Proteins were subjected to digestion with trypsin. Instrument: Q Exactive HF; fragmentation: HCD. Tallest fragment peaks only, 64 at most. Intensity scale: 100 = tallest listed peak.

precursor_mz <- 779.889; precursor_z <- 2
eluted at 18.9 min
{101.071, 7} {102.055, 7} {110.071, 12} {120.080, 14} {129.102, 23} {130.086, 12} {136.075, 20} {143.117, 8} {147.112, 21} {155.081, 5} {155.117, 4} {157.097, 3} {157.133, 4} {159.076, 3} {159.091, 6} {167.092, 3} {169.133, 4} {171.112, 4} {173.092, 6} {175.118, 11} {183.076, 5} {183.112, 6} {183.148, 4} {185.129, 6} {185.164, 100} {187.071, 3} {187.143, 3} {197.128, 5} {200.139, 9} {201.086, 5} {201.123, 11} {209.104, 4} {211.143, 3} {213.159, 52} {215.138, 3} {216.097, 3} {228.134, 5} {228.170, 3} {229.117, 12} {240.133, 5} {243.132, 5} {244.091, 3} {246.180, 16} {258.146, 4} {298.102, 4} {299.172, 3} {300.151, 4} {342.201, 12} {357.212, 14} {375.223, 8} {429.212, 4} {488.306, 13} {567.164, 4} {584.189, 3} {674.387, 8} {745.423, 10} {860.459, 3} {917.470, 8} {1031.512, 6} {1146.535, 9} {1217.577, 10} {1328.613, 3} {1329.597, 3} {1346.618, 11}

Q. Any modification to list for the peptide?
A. No reportable modification.

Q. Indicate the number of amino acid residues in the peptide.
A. 14 residues long.

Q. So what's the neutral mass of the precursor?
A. 1557.763 Da. Working: subtract the proton mass 1.00728 from the m/z, then multiply by 2.

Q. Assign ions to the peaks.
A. y1 +K (147.112), y2 +V (246.180), y3 +E (375.223), y4 +L (488.306), y5 +W (674.387), y6 +A (745.423), y8 +GD (917.470), y9 +N (1031.512), y10 +D (1146.535), y11 +A (1217.577), y12 +E (1346.618), b2 +IV (213.159), b3 +E (342.201), y1-18 (129.102), y1-17 (130.086), y2-18 (228.170), y3-18 (357.212), y12-18 (1328.613), y12-17 (1329.597), a2 (185.164), internal AD-28 (159.076), internal EA-28 (173.092), internal EA-18 (183.076), internal AD (187.071), internal EA (201.086), internal VE-28 (201.123), internal LE-28 (215.138), internal VE (229.117), internal LE (243.132), internal GDA (244.091), internal WLE (429.212), imm E (102.055), imm W (159.091)

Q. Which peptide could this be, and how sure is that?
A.
#1 IVEADNGDAWLEVK: 99%